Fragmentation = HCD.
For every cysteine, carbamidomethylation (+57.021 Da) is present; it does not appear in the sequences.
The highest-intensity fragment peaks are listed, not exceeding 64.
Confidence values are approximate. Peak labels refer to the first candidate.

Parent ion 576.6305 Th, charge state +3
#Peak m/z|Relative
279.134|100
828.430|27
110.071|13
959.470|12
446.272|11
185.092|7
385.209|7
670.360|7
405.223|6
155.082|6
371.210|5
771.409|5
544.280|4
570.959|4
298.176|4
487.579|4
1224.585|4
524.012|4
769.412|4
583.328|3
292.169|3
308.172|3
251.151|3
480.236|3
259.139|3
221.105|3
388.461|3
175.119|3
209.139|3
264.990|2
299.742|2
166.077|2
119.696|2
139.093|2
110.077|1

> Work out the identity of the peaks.
828.43 = y8; 110.07 = Imm-H; 959.47 = y9; 446.27 = y4; 385.21 = b7^2; 670.36 = y6; 405.22 = b4; 155.08 = b2; 771.41 = y7; 544.28 = y15^3; 570.96 = prec-NH3^3; 487.58 = y13^3; 1224.59 = y11; 769.41 = b7; 583.33 = y5; 292.17 = y5^2; 308.17 = internal GLH; 251.15 = internal LH; 480.24 = y9^2; 259.14 = y2-NH3; 175.12 = y1

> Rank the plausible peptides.
PGLHVQHMGTSHGITR [very strong, 99%]